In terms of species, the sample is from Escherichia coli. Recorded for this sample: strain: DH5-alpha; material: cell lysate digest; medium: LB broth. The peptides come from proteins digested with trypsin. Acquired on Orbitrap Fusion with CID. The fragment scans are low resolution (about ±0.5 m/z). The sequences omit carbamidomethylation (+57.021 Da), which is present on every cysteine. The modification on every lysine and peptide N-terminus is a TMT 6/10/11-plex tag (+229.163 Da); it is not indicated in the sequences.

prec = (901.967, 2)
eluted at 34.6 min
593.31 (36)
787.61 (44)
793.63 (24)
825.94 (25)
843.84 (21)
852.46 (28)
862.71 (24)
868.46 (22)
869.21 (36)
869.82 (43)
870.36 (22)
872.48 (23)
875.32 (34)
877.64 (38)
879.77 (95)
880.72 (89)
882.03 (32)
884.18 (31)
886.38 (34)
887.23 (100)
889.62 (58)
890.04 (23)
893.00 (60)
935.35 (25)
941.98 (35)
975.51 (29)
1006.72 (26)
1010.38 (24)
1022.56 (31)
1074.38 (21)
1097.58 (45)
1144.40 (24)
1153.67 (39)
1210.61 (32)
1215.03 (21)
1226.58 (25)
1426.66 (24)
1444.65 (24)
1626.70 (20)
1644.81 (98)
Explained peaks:
- y7, 868.46
- y9 +AA, 1010.38
- y10 +S, 1097.58
- y11 +I, 1210.61
- y13 +SF, 1444.65
- b3 +ESF, 593.31
- b5 +IS, 793.63
- b8 +AAS, 1022.56
- b11 or y13-H2O, 1426.66
- parent-H2O^2, 893.00
Sequences that fit:
* ESFISAASFQETTR, probability 0.99
Modified residues: only the fixed ones
Elemental formula: C76[13C]4H124N19[15N]O27
Calculated mass: 1801.9049 Da
Bonds covered: 6 of 13
Source protein: DNA-directed RNA polymerase subunit beta' (rpoC, P0A8T8)
Protein's organism: Escherichia coli
Observed mass: 1801.919 Da
Specificity: one end was not made by the enzyme